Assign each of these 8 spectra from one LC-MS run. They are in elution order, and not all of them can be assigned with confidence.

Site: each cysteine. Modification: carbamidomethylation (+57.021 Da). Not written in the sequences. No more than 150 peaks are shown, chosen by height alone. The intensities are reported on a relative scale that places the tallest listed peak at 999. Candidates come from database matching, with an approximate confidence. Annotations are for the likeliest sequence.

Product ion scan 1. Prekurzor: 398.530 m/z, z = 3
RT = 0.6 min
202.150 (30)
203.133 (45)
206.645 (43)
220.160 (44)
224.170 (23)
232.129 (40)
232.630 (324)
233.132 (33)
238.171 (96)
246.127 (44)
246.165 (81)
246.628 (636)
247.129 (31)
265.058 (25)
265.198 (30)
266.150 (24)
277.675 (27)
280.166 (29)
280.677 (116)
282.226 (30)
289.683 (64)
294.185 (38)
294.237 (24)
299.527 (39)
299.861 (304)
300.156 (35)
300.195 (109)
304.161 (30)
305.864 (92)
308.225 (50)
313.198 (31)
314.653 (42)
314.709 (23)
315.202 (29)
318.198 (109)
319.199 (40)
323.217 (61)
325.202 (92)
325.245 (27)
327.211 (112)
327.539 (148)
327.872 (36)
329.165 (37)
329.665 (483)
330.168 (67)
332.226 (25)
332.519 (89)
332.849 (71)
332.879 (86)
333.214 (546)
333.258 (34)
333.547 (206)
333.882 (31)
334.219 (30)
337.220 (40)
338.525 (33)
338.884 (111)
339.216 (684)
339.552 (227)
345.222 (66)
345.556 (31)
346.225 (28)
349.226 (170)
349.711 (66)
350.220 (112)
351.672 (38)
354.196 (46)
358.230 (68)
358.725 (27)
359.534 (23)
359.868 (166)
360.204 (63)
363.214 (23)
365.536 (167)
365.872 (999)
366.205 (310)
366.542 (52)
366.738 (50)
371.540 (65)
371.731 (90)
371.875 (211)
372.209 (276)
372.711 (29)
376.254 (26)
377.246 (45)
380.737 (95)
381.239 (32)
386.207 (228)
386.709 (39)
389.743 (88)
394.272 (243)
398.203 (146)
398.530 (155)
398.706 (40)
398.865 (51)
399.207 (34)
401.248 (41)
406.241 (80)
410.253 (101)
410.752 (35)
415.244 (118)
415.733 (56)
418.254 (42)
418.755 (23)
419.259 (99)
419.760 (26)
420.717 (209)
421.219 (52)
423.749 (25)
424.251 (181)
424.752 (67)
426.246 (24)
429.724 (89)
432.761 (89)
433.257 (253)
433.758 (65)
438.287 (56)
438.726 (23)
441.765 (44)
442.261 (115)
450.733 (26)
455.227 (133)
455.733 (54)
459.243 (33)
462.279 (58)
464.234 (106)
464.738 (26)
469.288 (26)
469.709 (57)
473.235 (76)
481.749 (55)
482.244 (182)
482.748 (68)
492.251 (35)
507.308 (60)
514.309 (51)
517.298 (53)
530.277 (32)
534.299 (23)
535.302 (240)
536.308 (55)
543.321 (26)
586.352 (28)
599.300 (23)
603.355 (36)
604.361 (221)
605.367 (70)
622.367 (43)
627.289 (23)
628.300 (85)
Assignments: {"365.872": "precursor-H3PO4(3+)", "246.628": "b3(2+)", "329.665": "b5-H3PO4(2+)", "366.205": "precursor-H3PO4(3+) M+1", "394.272": "b3-H3PO4", "386.207": "b6-H3PO4(2+)", "604.361": "y6-H3PO4", "398.530": "precursor(3+)", "238.171": "y2", "325.202": "y3", "429.724": "b7-H3PO4(2+)", "246.165": "b4-H3PO4(2+)", "473.235": "b8-H3PO4(2+)", "605.367": "y6-H3PO4 M+1", "330.168": "b5-H3PO4(2+) M+1", "507.308": "y5-H3PO4", "469.709": "b7-H2O(2+)", "438.287": "y4", "366.542": "precursor-H3PO4(3+) M+2", "398.865": "precursor(3+) M+1", "308.225": "b2-NH3", "220.160": "y2-H2O", "386.709": "b6-H3PO4(2+) M+1", "351.672": "y6(2+)", "492.251": "b3", "247.129": "b3(2+) M+1", "325.245": "b2"}
Candidate: R[+6.0201]R[+6.0201]S[+79.9663]PS[+79.9663]LSSK[+4.0251]
Conf.: 99%
Other possibilities: nothing close
Explained intensity: 30%
Backbone bonds with an ion: 5 of 8

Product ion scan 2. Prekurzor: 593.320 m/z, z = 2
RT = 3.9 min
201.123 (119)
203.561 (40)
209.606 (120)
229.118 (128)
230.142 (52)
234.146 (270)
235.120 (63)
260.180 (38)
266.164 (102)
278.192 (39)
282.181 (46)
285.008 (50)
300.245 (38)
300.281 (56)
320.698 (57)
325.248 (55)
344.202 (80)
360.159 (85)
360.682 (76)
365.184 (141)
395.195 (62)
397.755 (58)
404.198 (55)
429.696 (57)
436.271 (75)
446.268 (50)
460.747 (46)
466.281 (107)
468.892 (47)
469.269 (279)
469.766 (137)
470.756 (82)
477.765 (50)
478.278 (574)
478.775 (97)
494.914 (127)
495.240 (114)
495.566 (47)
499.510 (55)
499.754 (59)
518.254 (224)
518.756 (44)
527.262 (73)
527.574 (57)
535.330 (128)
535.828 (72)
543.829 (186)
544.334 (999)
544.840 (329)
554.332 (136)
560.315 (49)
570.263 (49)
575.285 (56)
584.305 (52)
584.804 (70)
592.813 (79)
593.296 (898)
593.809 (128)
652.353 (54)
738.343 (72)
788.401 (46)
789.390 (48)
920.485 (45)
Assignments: {"544.334": "precursor-H3PO4(2+)", "544.840": "precursor-H3PO4(2+) M+1", "469.269": "b8-H3PO4(2+)", "518.254": "b8(2+)", "469.766": "b8-H3PO4(2+) M+1", "466.281": "y4", "266.164": "y2", "360.682": "b5(2+)", "584.804": "precursor-NH3(2+)", "395.195": "b6-H2O(2+)", "404.198": "b6(2+)", "325.248": "b2", "584.305": "precursor-H2O(2+)", "789.390": "b6-H2O", "460.747": "b7(2+)", "920.485": "b7", "518.756": "b8(2+) M+1"}
Candidate: R[+6.0201]R[+6.0201]S[+79.9663]LDSIDK[+4.0251]
Conf.: 45%
Other possibilities: R[+6.0201]R[+6.0201]S[+79.9663]LDSLDK[+4.0251] (45%)
Leucine and isoleucine cannot be told apart here.

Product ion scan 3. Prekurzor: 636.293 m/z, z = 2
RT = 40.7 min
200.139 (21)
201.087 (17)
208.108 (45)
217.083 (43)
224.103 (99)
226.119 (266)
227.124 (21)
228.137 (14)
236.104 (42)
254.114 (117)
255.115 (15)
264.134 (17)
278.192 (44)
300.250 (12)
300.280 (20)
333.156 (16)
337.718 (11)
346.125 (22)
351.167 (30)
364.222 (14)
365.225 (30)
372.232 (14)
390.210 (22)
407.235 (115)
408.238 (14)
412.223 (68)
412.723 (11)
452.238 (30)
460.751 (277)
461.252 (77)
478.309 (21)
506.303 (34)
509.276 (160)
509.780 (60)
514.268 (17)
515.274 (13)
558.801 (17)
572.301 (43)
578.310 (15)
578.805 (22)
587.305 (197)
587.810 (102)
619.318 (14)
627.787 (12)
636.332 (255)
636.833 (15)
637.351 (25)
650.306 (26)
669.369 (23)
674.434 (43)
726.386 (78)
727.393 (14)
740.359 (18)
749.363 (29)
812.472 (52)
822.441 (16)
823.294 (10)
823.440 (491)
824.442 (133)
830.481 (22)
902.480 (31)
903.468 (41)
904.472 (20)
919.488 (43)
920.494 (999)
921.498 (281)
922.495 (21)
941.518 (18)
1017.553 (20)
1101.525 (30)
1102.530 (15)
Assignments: {"920.494": "y8", "823.440": "y7", "921.498": "y8 M+1", "460.751": "y8(2+)", "587.305": "precursor-H3PO4(2+)", "509.276": "y9(2+)", "824.442": "y7 M+1", "254.114": "b3-H3PO4", "407.235": "y3", "587.810": "precursor-H3PO4(2+) M+1", "726.386": "y6", "461.252": "y8(2+) M+1", "412.223": "y7(2+)", "509.780": "y9(2+) M+1", "903.468": "y8-NH3", "506.303": "y4", "902.480": "y8-H2O", "452.238": "y8-NH3(2+)", "351.167": "b4-H3PO4", "669.369": "y5", "390.210": "y3-NH3", "922.495": "y8 M+2", "1017.553": "y9", "904.472": "y8-NH3 M+1", "514.268": "PPGYV internal", "255.115": "b3-H3PO4 M+1", "408.238": "y3 M+1", "727.393": "y6 M+1", "627.787": "precursor-NH3(2+)", "412.723": "y7(2+) M+1"}
Candidate: SS[+79.9663]PPPGYVPER[+6.0201]
Conf.: 65%
Other possibilities: S[+79.9663]SPPPGYVPER[+6.0201] (30%)
The doubt is over which residue is modified.

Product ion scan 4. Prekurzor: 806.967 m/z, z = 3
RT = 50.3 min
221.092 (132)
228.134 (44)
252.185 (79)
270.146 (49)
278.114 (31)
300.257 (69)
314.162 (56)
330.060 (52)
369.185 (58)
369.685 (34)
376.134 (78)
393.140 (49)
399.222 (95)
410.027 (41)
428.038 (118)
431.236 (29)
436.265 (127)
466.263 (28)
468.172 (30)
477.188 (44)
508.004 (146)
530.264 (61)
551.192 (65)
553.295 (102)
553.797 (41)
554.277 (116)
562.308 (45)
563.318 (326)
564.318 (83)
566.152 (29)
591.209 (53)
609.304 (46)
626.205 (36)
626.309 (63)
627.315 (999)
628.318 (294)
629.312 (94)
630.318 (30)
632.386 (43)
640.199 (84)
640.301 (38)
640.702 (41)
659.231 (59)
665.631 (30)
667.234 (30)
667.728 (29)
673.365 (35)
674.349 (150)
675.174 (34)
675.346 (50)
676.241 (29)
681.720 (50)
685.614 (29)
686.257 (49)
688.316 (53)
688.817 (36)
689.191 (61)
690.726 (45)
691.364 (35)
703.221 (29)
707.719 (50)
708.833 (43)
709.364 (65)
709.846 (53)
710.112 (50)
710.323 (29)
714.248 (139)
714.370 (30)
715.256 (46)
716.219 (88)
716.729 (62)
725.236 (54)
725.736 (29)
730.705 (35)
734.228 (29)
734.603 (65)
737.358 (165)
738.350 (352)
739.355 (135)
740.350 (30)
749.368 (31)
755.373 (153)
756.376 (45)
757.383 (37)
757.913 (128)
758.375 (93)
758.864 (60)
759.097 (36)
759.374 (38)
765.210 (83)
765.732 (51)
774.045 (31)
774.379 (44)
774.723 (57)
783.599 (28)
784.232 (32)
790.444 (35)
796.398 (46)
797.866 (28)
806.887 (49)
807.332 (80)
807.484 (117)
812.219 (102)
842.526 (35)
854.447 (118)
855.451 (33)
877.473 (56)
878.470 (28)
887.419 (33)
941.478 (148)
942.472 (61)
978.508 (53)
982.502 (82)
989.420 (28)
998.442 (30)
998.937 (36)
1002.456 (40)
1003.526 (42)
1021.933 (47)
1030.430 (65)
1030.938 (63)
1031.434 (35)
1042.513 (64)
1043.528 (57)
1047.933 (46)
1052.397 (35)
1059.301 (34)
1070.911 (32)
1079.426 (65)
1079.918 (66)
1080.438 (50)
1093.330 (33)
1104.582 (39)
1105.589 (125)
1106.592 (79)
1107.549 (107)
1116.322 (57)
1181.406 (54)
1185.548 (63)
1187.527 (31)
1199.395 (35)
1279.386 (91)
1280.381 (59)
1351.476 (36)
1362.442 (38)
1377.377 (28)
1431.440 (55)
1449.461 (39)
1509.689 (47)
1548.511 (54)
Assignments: {"627.315": "y5", "738.350": "y6-NH3", "563.318": "y5-CH4SO", "628.318": "y5 M+1", "737.358": "y6-H2O", "755.373": "y6", "941.478": "y8", "714.248": "b7-H3PO4", "739.355": "y6-NH3 M+1", "221.092": "b2", "854.447": "y7", "812.219": "b7", "399.222": "y3", "1279.386": "b12-H3PO4", "640.199": "b12-H3PO4(2+)", "564.318": "y5-CH4SO M+1", "252.185": "y2", "376.134": "PMM[+15.9949] internal", "1079.918": "y20-H3PO4(2+) M+1", "1079.426": "y20-H3PO4(2+)", "1042.513": "y9", "689.191": "b12(2+)", "530.264": "y4", "1280.381": "b12-H3PO4 M+1", "369.185": "y6-H2O(2+)", "877.473": "y8-CH4SO", "314.162": "y5(2+)", "393.140": "b4", "1509.689": "y14-H3PO4", "715.256": "b7-H3PO4 M+1", "609.304": "y5-H2O", "690.726": "b13-H3PO4(2+)", "756.376": "y6 M+1", "228.134": "VQ internal", "477.188": "PMM[+15.9949]T internal", "640.702": "b12-H3PO4(2+) M+1", "757.383": "y6 M+2", "790.444": "y7-CH4SO", "730.705": "b13-H2O(2+)", "369.685": "y6-H2O(2+) M+1", "675.174": "b6", "855.451": "y7 M+1", "1093.330": "b10-H3PO4", "784.232": "a7", "278.114": "b3", "734.228": "b14-H3PO4(2+)", "566.152": "PS[+79.9663]DGE internal", "466.263": "y4-CH4SO", "878.470": "y8-CH4SO M+1", "1377.377": "b12"}
Candidate: YGGDS[+79.9663]DHPS[+79.9663]DGETSVQPMM[+15.9949]TK[+4.0251]
Conf.: 90%
Other possibilities: YGGDS[+79.9663]DHPS[+79.9663]DGETSVQPM[+15.9949]MTK[+4.0251] (10%)
The doubt is over which residue is modified.
Explained intensity: 48%
Backbone bonds with an ion: 13 of 20

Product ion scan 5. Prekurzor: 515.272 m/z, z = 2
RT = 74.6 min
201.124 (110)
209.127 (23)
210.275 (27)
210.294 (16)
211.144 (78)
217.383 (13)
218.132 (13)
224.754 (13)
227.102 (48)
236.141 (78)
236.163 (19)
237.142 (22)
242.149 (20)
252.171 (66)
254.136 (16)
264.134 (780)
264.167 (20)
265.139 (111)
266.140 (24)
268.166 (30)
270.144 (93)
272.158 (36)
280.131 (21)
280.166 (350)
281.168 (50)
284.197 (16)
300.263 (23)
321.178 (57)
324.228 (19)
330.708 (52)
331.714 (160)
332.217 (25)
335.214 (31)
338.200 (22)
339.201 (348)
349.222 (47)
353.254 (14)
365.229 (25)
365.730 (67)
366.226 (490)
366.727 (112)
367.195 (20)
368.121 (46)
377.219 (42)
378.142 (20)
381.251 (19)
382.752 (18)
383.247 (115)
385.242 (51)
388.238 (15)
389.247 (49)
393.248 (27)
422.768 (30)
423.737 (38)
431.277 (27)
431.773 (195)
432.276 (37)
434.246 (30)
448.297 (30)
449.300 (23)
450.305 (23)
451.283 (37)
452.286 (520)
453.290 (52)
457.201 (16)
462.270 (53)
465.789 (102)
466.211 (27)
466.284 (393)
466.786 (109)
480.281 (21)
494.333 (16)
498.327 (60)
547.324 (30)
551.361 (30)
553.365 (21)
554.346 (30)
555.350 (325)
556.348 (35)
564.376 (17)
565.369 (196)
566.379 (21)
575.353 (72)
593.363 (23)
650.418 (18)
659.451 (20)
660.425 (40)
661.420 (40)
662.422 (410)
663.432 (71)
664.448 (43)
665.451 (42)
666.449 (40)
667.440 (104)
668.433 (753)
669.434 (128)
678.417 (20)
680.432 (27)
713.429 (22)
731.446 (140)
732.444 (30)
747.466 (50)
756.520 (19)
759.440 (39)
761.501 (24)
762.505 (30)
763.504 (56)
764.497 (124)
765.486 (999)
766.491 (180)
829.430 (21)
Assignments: {"366.226": "y7-H3PO4(2+)", "662.422": "y6", "466.284": "precursor-H3PO4(2+)", "565.369": "y5", "331.714": "y6(2+)", "731.446": "y7-H3PO4", "366.727": "y7-H3PO4(2+) M+1", "201.124": "b2", "466.786": "precursor-H3PO4(2+) M+1", "270.144": "b3-H3PO4", "385.242": "ALIS internal", "368.121": "b3", "732.444": "y7-H3PO4 M+1", "268.166": "y2", "332.217": "y6(2+) M+1", "829.430": "y7", "367.195": "b4-H3PO4", "381.251": "y3", "494.333": "y4"}
Candidate: TVS[+79.9663]PALISR[+6.0201]
Conf.: 90%
Other possibilities: nothing close
Explained intensity: 24%
Backbone bonds with an ion: 6 of 8

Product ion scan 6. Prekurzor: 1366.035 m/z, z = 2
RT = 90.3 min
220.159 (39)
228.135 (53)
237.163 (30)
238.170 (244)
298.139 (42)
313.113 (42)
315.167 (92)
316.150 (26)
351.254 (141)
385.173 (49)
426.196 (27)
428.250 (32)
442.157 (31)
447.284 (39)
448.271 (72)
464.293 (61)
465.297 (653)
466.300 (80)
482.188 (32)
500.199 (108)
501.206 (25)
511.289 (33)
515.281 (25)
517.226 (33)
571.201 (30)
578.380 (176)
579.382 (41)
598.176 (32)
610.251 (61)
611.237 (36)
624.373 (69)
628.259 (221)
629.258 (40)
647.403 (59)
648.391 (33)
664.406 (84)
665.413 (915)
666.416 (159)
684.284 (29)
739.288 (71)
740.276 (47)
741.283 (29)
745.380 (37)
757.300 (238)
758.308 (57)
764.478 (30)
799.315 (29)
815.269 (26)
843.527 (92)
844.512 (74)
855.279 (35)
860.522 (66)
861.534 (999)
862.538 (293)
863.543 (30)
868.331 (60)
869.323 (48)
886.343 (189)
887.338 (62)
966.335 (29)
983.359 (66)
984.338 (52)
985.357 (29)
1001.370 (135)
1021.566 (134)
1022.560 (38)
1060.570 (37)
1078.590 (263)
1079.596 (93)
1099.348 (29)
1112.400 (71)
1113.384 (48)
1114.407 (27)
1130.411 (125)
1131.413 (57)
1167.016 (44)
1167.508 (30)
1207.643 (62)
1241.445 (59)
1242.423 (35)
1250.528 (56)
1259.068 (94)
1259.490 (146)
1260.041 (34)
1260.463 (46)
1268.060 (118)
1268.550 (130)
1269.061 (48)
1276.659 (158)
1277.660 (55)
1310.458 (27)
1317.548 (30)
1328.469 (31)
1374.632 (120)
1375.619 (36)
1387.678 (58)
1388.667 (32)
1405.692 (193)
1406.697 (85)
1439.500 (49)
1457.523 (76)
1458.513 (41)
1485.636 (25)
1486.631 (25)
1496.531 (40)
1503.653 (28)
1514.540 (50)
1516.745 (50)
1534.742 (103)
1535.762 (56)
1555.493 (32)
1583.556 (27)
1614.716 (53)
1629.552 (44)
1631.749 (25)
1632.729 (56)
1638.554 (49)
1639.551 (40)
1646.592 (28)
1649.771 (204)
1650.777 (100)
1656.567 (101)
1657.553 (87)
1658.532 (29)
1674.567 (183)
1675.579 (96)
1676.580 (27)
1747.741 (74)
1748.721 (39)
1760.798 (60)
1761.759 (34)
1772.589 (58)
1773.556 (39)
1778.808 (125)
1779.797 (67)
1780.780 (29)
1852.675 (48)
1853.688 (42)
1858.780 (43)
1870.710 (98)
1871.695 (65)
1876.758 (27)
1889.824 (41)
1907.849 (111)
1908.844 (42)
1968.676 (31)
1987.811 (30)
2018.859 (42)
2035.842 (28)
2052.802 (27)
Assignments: {"861.534": "y8", "665.413": "y6", "465.297": "y4", "862.538": "y8 M+1", "1078.590": "y10", "238.170": "y2", "757.300": "b7-H3PO4", "628.259": "b6-H3PO4", "1649.771": "y15-H3PO4", "1405.692": "y13-H3PO4", "886.343": "b8-H3PO4", "578.380": "y5", "666.416": "y6 M+1", "1276.659": "y12-H3PO4", "351.254": "y3", "1001.370": "b9-H3PO4", "1021.566": "y9", "1778.808": "y16-H3PO4", "1130.411": "b10-H3PO4", "1374.632": "y12", "1907.849": "y17-H3PO4", "500.199": "b5-H3PO4", "1534.742": "y14-H3PO4", "1650.777": "y15-H3PO4 M+1", "1079.596": "y10 M+1", "315.167": "SIN internal", "843.527": "y8-H2O", "1406.697": "y13-H3PO4 M+1", "466.300": "y4 M+1", "1747.741": "y15", "844.512": "y8-NH3", "448.271": "y4-NH3", "624.373": "PVSINL internal", "1779.797": "y16-H3PO4 M+1", "1207.643": "y11", "647.403": "y6-H2O", "758.308": "b7-H3PO4 M+1", "1131.413": "b10-H3PO4 M+1", "1632.729": "y14", "1277.660": "y12-H3PO4 M+1", "228.135": "IN internal", "1614.716": "y14-H2O", "385.173": "b4-H3PO4", "1858.780": "y16-H2O", "298.139": "b3-H2O", "1908.844": "y17-H3PO4 M+1", "579.382": "y5 M+1", "629.258": "b6-H3PO4 M+1", "447.284": "y4-H2O", "220.159": "y2-H2O", "1022.560": "y9 M+1", "1060.570": "y10-H2O", "855.279": "b7", "648.391": "y6-NH3", "511.289": "PVSIN internal", "598.176": "b5", "428.250": "SINL internal", "1555.493": "b13-H3PO4", "1968.676": "b17-H3PO4", "1987.811": "y17-H2O", "764.478": "y7", "863.543": "y8 M+2", "1099.348": "b9", "316.150": "b3", "1486.631": "y13-NH3", "501.206": "b5-H3PO4 M+1"}
Candidate: SDIS[+79.9663]DQEEDEES[+79.9663]EGCPVSINLSK[+4.0251]
Conf.: 80%
Other possibilities: S[+79.9663]DISDQEEDEES[+79.9663]EGCPVSINLSK[+4.0251] (15%)
The doubt is over which residue is modified.

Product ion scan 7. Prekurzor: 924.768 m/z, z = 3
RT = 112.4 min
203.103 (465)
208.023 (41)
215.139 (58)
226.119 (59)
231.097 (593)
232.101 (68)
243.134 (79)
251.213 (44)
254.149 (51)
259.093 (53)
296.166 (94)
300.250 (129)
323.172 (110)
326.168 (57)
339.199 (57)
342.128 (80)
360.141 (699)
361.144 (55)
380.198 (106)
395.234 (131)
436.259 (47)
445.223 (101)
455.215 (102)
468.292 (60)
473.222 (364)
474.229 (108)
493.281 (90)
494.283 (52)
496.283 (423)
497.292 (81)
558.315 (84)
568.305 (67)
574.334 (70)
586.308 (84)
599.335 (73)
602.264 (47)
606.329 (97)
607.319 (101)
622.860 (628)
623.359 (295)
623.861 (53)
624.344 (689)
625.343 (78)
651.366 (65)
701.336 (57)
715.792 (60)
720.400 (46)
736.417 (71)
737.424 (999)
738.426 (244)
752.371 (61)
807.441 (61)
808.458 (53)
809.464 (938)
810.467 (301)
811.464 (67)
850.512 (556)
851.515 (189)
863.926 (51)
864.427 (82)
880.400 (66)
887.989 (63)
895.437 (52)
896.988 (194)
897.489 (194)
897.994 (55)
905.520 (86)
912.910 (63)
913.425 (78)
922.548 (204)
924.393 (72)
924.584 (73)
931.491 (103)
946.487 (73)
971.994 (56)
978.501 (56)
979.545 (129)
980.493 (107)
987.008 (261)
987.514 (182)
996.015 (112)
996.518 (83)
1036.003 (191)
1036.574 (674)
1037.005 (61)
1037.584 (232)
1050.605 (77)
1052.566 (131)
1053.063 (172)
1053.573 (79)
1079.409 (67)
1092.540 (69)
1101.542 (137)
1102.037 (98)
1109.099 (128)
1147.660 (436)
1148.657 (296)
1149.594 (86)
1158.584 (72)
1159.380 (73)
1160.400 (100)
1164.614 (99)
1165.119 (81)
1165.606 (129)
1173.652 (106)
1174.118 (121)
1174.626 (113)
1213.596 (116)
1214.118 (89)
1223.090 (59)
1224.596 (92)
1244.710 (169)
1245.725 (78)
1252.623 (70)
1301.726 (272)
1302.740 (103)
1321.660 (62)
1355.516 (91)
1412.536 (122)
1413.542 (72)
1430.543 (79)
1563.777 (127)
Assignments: {"737.424": "y6", "360.141": "b3", "624.344": "y5", "1036.574": "y9", "231.097": "b2", "850.512": "y7", "203.103": "a2", "496.283": "y4", "473.222": "b4", "738.426": "y6 M+1", "1037.584": "y9 M+1", "897.489": "y16-H3PO4(2+) M+1", "896.988": "y16-H3PO4(2+)", "851.515": "y7 M+1", "1101.542": "y19-H3PO4(2+)", "395.234": "y3", "1165.606": "y10", "979.545": "y8", "1563.777": "y14-H3PO4", "474.229": "b4 M+1", "980.493": "y17-H3PO4(2+)", "455.215": "b4-H2O", "607.319": "y5-NH3", "1102.037": "y19-H3PO4(2+) M+1", "606.329": "y5-H2O", "296.166": "y2", "1224.596": "b10", "586.308": "b5", "558.315": "a5", "342.128": "b3-H2O", "243.134": "EL internal", "625.343": "y5 M+1", "1252.623": "y11", "232.101": "b2 M+1", "568.305": "b5-H2O", "912.910": "b16-H3PO4(2+)", "1321.660": "y12-H3PO4", "215.139": "EL-CO internal", "361.144": "b3 M+1", "897.994": "y16-H3PO4(2+) M+2", "259.093": "EE internal", "720.400": "y6-NH3"}
Candidate: TEELIES[+79.9663]PK[+4.0251]LES[+79.9663]SEGEIIQTVDR[+6.0201]
Conf.: 60%
Other possibilities: TEELIES[+79.9663]PK[+4.0251]LESS[+79.9663]EGEIIQTVDR[+6.0201] (35%)
The doubt is over which residue is modified.

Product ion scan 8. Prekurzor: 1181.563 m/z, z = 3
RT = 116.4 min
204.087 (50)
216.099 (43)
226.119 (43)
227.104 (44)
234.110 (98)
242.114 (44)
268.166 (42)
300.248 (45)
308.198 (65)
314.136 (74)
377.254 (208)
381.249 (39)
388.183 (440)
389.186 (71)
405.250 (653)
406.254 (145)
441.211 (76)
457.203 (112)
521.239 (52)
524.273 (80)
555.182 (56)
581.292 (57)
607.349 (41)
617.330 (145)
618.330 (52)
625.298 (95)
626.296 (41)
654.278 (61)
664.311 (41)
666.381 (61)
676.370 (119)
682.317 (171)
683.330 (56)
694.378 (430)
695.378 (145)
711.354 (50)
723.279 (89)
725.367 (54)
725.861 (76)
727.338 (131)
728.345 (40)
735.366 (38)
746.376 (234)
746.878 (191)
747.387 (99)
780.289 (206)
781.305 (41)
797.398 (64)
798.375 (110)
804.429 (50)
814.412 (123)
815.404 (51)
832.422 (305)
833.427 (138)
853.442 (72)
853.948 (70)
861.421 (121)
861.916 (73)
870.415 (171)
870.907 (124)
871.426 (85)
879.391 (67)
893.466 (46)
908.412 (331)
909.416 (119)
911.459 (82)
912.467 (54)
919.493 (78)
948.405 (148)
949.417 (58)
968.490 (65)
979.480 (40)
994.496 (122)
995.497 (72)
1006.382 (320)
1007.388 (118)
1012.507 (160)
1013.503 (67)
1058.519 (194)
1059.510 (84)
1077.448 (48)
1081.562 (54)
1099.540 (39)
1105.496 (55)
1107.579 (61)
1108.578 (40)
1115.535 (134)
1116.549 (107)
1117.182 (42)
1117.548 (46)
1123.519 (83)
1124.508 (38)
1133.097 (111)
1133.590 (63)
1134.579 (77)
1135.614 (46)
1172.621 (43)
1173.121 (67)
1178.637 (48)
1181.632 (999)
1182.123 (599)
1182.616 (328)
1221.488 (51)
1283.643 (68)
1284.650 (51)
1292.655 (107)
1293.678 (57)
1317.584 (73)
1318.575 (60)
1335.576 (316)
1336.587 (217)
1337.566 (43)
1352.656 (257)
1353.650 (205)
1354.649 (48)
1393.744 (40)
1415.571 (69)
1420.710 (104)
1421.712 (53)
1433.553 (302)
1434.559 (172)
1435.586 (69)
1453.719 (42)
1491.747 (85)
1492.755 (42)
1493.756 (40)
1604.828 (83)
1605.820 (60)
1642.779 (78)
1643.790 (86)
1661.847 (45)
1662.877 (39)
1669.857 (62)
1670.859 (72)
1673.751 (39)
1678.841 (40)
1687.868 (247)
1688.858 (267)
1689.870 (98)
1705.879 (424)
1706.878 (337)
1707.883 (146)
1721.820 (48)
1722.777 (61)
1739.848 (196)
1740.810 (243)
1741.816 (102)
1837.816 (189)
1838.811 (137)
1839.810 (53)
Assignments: {"405.250": "PPPI internal", "388.183": "y4", "694.378": "b7", "1705.879": "b17", "1706.878": "b17 M+1", "908.412": "y10-H3PO4", "1006.382": "y10", "1335.576": "y15-H3PO4", "1433.553": "y15", "1688.858": "b17-H2O M+1", "1687.868": "b17-H2O", "1336.587": "y15-H3PO4 M+1", "780.289": "y8", "1739.848": "y19-H3PO4", "1837.816": "y19", "1434.559": "y15 M+1", "682.317": "y8-H3PO4", "1707.883": "b17 M+2", "617.330": "PPPIPN[+0.9840] internal", "695.378": "b7 M+1", "406.254": "PPPI internal M+1", "1838.811": "y19 M+1", "909.416": "y10-H3PO4 M+1", "676.370": "b7-H2O", "1007.388": "y10 M+1", "457.203": "y5-H3PO4", "1292.655": "b13", "1420.710": "b14", "1689.870": "b17-H2O M+2", "234.110": "y2", "625.298": "y7-H3PO4", "723.279": "y7", "1643.790": "y18-H3PO4 M+1", "1491.747": "b15", "1604.828": "b16", "1123.519": "y13-H3PO4", "524.273": "b5", "1642.779": "y18-H3PO4", "919.493": "b9", "1134.579": "b11", "441.211": "PQSQ internal", "314.136": "b3", "389.186": "y4 M+1", "1415.571": "y15-H2O", "308.198": "PPI internal", "666.381": "a7", "1605.820": "b16 M+1", "581.292": "b6", "555.182": "y5", "1421.712": "b14 M+1", "1839.810": "y19 M+2", "618.330": "PPPIPN[+0.9840] internal M+1", "1221.488": "y13", "1077.448": "y11", "242.114": "PGS internal", "227.104": "PE internal", "216.099": "y2-H2O", "226.119": "PQ internal", "268.166": "PLG internal", "1492.755": "b15 M+1", "607.349": "PEPLGL internal", "626.296": "y7-H3PO4 M+1", "1493.756": "b15 M+2", "381.249": "PLGL internal"}
Candidate: SPEPLGLPQSQSAQALTPPPIPN[+0.9840]GSAPEGPAS[+79.9663]PGSQ
Conf.: 90%
Other possibilities: nothing close
Explained intensity: 50%
Backbone bonds with an ion: 20 of 35

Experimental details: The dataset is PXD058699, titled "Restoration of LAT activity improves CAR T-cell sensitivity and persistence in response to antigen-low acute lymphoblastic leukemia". The sample was sourced from Homo sapiens. The study asks why CD22BBz CAR T-cells respond poorly to antigen-low leukemia, using SILAC phosphoproteomics. CD22BBz CAR Jurkat cells were co-incubated for 15 minutes with NALM6 cells expressing wild-type or low CD22. Heavy and light CAR-Jurkat cells were mixed per replicate, with label-flip in two of four replicates. Sample conditions: strain: Jurkat (CD22BBz CAR clone) co-incubated with NALM6; material: cells; time: 15 min co-incubation; extract: phosphopeptides (TiO2 and Fe-NTA enrichment); fraction: high pH fraction 5. Peptides were produced with trypsin as the protease. Instrument: Q Exactive HF-X; fragmentation: HCD.